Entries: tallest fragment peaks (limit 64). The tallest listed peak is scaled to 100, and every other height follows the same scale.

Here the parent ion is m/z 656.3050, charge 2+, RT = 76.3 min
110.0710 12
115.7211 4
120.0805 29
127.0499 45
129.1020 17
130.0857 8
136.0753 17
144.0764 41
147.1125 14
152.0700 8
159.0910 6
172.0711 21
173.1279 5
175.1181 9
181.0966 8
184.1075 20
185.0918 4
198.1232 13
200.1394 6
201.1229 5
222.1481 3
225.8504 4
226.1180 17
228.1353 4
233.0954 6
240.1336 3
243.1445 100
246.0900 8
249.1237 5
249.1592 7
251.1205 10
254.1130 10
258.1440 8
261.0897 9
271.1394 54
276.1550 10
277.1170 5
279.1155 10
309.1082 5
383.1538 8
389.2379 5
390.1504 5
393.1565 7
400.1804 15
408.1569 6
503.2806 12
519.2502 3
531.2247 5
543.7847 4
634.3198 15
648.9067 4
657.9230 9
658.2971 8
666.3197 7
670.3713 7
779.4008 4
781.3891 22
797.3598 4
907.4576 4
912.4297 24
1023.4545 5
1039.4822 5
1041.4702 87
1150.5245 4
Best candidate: (+57.02)-NVEMFMNIEK
Chance of being right: 75%
Alternative assignments: anything else (confidence 25%)
Neutral mass: 1310.595 Da
Peak identities: 147.1125 y1+; 276.1550 y2+; 389.2379 y3+; 503.2806 y4+; 634.3198 y5+; 781.3891 y6+; 912.4297 y7+; 1041.4702 y8+; 172.0711 b1+; 271.1394 b2+; 400.1804 b3+; 531.2247 b4+; 129.1020 y1-H2O+; 130.0857 y1-NH3+; 258.1440 y2-H2O+; 1023.4545 y8-H2O+; 254.1130 b2-NH3+; 383.1538 b3-NH3+; 144.0764 a1+; 243.1445 a2+; 200.1394 internal-NI-CO; 228.1353 internal-NI; 233.0954 internal-EM-CO; 246.0900 internal-MN; 251.1205 internal-MF-CO; 261.0897 internal-EM; 279.1155 internal-MF; 393.1565 internal-FMN; 408.1569 internal-EMF; 120.0805 Imm-F

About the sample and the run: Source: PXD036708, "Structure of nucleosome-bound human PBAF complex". Biological source: Homo sapiens. Recorded for this sample: strain: Expi293F; material: purified recombinant PBAF complex bound to acetylated nucleosome; treatment: DSS cross-linking with ADP-BeF3. Digest: trypsin. Fragmentation: HCD; instrument: Q Exactive.